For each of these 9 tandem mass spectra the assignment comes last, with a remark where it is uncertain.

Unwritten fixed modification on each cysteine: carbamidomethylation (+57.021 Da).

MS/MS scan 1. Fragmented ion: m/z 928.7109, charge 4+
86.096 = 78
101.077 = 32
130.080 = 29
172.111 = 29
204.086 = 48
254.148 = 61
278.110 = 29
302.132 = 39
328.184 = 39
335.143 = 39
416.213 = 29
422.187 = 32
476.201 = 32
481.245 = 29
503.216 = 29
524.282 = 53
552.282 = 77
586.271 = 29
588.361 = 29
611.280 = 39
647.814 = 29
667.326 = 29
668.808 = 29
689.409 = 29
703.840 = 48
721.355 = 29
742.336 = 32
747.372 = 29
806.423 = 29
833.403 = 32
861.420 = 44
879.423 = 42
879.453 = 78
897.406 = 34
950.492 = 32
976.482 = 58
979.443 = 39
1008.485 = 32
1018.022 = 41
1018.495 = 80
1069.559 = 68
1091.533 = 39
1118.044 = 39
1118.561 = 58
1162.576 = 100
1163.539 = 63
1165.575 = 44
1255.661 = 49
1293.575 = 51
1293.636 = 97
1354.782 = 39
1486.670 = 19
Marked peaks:
86.10: imm L/I
302.13: b3
328.18: internal-VDL
524.28: a5
552.28: b5
588.36: y5
611.28: internal-PTEPW
689.41: y6
703.84: b12++
861.42: b8-H2O
879.42: b8
976.48: b9
1008.49: b26+++
1069.56: y9
1118.04: y19++
1162.58: b10
1255.66: y10
1293.58: b11
Best match: SVDLHPTEPWMLASLYNGSVCVWNHETQTLVK
ID confidence: 90%
Mods: only the fixed ones
Matched intensity: 40%
Cleavages seen: 12 of 31
Protein match: Coatomer subunit beta' (COPB2, P35606)

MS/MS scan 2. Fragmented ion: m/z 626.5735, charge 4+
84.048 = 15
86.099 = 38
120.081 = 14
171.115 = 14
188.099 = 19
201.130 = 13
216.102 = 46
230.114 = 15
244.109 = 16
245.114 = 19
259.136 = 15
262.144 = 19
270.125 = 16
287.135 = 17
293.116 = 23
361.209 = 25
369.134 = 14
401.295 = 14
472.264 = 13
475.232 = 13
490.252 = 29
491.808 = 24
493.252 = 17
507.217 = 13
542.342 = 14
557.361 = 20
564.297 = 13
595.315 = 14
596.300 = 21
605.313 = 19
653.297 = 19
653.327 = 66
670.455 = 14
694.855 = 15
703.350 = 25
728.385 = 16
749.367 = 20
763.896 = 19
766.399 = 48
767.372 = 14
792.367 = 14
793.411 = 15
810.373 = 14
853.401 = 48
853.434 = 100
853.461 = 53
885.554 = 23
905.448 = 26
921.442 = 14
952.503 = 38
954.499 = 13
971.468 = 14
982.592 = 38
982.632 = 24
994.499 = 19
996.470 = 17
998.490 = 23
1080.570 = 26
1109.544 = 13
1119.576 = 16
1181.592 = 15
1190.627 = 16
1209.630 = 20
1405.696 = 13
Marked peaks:
86.10: imm L/I
188.10: a2
230.11: internal-TQ
245.11: y2-NH3
259.14: a3
262.14: y2
287.14: b3
293.12: internal-YE
361.21: y3
490.25: y4
493.25: internal-LHQN
596.30: b11-H2O++
653.33: b12-NH3++
703.35: b13-H2O++
749.37: y6-NH3
766.40: y6
853.43: y7
952.50: y8
1080.57: y9
1181.59: y10
1405.70: b13-H2O
Best match: NTALETLHQNSITQVSIYEVDK
ID confidence: 90%
Mods: none
Matched intensity: 42%
Cleavages seen: 9 of 21
Protein match: Actin-related protein 2/3 complex subunit 1A (ARPC1A, Q92747)

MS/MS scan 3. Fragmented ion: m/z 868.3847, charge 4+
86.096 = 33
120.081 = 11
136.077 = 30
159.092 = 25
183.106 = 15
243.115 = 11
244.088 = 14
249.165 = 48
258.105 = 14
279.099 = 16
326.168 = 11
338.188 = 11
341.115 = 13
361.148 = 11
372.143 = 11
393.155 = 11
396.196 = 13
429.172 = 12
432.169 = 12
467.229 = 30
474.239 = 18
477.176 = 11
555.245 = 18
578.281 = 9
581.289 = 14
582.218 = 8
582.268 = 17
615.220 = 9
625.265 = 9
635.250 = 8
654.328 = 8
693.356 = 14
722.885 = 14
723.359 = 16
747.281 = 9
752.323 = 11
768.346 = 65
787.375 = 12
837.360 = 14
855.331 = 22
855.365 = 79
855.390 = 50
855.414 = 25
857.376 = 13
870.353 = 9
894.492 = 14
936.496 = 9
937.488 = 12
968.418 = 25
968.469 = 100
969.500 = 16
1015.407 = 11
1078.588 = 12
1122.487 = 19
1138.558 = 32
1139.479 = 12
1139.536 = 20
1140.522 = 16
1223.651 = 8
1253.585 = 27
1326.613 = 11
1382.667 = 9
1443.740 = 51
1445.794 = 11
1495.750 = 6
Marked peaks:
86.10: imm L/I
120.08: imm F
136.08: imm Y
159.09: imm W
338.19: y2
467.23: y3
555.25: b4
768.35: b6
837.36: y6-H2O
855.37: y6
1122.49: b9-NH3
1138.56: y9
1139.48: b9
1253.59: y10
Best match: YIYDNVENQWQEFDMNQDGLISWDEYR
ID confidence: 90%
Mods: none
Matched intensity: 32%
Cleavages seen: 8 of 26

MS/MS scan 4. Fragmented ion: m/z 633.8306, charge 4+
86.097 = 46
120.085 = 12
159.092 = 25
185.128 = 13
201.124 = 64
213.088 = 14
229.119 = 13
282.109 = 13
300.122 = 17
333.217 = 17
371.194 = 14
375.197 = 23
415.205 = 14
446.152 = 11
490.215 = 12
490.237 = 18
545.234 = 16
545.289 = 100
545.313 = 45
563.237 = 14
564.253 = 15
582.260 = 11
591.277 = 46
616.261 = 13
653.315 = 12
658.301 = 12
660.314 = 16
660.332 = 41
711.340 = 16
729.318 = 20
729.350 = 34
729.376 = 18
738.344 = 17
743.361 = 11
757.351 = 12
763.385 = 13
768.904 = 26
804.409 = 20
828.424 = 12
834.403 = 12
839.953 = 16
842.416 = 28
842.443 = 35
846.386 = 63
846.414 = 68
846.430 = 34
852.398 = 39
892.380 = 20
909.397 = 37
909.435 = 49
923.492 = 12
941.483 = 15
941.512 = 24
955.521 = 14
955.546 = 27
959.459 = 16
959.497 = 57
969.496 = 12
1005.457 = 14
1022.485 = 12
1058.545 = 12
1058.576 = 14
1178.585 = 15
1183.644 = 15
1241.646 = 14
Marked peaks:
86.10: imm L/I
201.12: a2
229.12: b2
375.20: y3
591.28: y5
738.34: y6
852.40: y7
892.38: y8-NH3
909.40: y8
1005.46: y9-NH3
1022.49: y9
1178.59: y11
1241.65: b12
Best match: DITLTNDKPATAIGVIGNFTDAER
ID confidence: 90%
Mods: none
Matched intensity: 23%
Cleavages seen: 9 of 23
Protein match: Kinesin-1 heavy chain (KIF5B, P33176)

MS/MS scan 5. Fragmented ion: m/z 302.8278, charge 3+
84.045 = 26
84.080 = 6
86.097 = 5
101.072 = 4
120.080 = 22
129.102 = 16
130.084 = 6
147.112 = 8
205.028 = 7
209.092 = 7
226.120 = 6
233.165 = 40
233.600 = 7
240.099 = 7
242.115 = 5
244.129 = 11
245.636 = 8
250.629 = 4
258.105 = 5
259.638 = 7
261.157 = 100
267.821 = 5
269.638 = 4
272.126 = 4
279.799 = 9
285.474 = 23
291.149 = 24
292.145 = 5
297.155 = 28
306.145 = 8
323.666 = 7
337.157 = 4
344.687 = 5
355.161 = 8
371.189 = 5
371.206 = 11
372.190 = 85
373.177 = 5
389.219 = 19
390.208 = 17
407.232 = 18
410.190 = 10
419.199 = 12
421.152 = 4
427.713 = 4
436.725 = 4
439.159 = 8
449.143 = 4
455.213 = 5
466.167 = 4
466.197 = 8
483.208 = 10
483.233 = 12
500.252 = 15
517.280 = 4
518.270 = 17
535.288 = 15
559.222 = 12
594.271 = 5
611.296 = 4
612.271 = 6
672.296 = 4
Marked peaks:
84.05: imm E-H2O
86.10: imm L/I
101.07: imm Q
120.08: imm F
147.11: y1
233.17: a2
244.13: y2-NH3
250.63: y4-NH3++
261.16: y2
297.16: p-NH3+++
323.67: y5++
371.21: y6-H2O++
389.22: y3
390.21: b3
500.25: b4-H2O
517.28: y4
518.27: b4
Best match: FLEQQNK
ID confidence: 55%
Other contenders: FLQEQNK, 30%
The evidence is split between these peptides.

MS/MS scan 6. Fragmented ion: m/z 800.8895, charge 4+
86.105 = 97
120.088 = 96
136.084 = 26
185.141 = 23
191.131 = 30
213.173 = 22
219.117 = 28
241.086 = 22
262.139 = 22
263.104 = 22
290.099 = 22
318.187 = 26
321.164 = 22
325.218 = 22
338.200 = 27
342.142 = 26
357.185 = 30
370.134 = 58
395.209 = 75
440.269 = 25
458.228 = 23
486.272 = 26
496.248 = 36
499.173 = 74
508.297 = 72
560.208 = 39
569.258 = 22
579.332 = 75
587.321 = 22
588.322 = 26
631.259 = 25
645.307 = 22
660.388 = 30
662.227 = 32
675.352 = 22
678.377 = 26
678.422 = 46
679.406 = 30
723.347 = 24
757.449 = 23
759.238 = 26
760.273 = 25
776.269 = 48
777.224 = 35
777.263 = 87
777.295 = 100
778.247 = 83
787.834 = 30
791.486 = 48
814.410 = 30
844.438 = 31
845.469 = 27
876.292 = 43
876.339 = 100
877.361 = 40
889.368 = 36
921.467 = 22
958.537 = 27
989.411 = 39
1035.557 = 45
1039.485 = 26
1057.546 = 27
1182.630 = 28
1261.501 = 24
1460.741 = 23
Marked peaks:
395.21: y3
508.30: y4
579.33: y5
787.83: b13++
791.49: y7
1035.56: y9
1182.63: y10
Best match: ALEENEISEHCFDLIFAFDEIVALGYR
ID confidence: 90%
Mods: only the fixed ones
Matched intensity: 15%
Cleavages seen: 7 of 26
Protein match: Coatomer subunit delta (ARCN1, P48444)

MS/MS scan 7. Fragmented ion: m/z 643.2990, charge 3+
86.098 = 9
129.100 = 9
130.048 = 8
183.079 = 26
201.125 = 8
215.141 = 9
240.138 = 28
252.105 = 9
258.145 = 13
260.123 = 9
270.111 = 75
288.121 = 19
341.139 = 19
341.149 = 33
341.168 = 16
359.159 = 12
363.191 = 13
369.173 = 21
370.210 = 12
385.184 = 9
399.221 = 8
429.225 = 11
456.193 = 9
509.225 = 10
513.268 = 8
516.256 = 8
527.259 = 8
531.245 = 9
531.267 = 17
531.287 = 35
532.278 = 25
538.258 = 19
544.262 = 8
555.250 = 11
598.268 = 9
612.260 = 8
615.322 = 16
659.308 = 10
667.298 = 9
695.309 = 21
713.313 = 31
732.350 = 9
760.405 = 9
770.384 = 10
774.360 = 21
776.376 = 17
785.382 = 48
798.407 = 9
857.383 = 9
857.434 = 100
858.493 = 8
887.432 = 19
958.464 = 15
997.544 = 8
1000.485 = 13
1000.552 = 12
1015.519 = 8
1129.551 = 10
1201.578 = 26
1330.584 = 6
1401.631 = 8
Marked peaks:
130.05: b1
183.08: b2-H2O
240.14: internal-APA
258.15: y2-H2O
260.12: a3
270.11: b3-H2O
288.12: b3
341.15: b4-H2O
359.16: b4
363.19: y3
429.23: y8++
513.27: y5-H2O
527.26: b6
531.29: y5
555.25: internal-PAAEGE
776.38: y16-H2O++
785.38: y16++
857.43: y8
1015.52: y10
1201.58: y12
Best match: [Acetyl]-SASAPAAEGEGTPTQPASEK
ID confidence: 90%
Mods: acetylation on the N-terminus
Matched intensity: 50%
Cleavages seen: 9 of 19
Protein match: Protein DEK (DEK, P35659)

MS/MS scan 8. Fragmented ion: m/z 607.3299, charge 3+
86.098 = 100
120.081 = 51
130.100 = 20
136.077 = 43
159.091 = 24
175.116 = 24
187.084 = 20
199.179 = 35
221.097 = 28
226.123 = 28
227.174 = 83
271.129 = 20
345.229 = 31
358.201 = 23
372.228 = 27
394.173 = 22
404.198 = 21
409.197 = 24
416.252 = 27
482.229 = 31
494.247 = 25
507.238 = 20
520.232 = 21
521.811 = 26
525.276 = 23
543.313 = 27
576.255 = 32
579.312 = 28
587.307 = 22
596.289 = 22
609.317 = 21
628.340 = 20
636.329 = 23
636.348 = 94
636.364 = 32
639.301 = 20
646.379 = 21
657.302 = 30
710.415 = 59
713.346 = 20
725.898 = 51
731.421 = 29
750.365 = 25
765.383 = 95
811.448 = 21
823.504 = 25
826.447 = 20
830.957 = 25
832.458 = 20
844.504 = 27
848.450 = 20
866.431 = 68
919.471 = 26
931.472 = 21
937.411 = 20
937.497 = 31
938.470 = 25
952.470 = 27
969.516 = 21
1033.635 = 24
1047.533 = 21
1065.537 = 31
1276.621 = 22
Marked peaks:
86.10: imm L/I
136.08: imm Y
159.09: imm W
175.12: y1
199.18: a2
227.17: b2
345.23: y3
636.35: y6
639.30: y12-NH3++
765.38: y7
866.43: y8
919.47: y9-H2O
937.50: b8-NH3
1047.53: y10-H2O
1065.54: y10
1276.62: y12-H2O
Best match: LLLWTQQATEGYAGIR
ID confidence: 90%
Mods: none
Matched intensity: 38%
Cleavages seen: 7 of 15
Protein match: Dystonin (DST, Q03001)

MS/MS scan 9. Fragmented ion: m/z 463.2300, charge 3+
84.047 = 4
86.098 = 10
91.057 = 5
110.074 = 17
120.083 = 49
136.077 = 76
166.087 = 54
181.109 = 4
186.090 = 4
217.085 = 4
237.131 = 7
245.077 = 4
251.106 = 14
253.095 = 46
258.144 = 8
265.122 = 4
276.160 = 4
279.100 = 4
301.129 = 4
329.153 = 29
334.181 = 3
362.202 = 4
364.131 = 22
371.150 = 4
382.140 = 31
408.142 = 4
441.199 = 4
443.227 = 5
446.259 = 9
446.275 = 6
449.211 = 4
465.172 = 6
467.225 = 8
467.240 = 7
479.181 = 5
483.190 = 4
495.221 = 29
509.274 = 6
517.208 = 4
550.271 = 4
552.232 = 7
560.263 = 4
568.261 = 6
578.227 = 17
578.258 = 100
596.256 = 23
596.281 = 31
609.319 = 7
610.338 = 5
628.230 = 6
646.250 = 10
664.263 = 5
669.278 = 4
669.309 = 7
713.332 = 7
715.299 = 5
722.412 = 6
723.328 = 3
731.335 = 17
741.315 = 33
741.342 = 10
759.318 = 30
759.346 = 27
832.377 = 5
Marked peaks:
86.10: imm L/I
120.08: imm F
136.08: imm Y
186.09: b2
258.14: y2-NH3
362.20: y3
443.23: b5
509.27: y4
669.31: y5
832.38: y6
Best match: GQSGIIYCFSQK
ID confidence: 95%
Mods: only the fixed ones
Matched intensity: 19%
Cleavages seen: 6 of 11
Protein match: ATP-dependent DNA helicase Q1 (RECQL, P46063)

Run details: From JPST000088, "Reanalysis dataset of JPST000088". Species sampled: Homo sapiens. Protease for the digest: trypsin. Source instrument: TripleTOF 5600.